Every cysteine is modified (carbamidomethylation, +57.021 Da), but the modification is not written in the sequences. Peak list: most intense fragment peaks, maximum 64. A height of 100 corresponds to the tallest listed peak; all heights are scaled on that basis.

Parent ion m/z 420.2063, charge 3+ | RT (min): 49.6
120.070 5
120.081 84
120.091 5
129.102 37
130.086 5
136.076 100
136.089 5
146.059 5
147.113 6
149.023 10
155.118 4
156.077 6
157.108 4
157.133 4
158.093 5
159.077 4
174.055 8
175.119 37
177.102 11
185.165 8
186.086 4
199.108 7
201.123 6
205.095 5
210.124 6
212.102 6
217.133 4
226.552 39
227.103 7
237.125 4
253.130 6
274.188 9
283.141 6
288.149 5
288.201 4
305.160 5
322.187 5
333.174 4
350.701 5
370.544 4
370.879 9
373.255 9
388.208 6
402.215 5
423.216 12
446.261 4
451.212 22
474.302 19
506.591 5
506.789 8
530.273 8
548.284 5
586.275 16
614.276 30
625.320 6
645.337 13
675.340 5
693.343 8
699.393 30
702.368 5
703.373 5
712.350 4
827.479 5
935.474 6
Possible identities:
- RMYYPEPFR (99%)
Formula: C59H83N15O14S
Backbone bonds with an ion: 7 of 8
Organism: Fervidobacterium changbaicum
Precursor neutral mass: 1257.597 Da
Peptide ends: one end was not made by the enzyme
Matched peaks:
  120.081 imm(F)
  136.076 imm(Y)
  157.108 y1-H2O
  158.093 y1-NH3
  175.119 y1
  199.108 int PE-CO
  210.124 y3²⁺
  227.103 int PE
  288.149 b2
  305.160 y2-NH3
  322.187 y2
  402.215 y3-NH3
  423.216 a3
  451.212 b3
  530.273 y4-H2O
  548.284 y4
  614.276 b4
  645.337 y5

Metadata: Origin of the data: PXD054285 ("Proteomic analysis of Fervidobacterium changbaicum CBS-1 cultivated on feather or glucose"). Material from Fervidobacterium changbaicum was analysed. Sample conditions: strain: CBS-1; genome: CP026721. Protein digestion was performed with trypsin. Instrument: Orbitrap Exploris 480.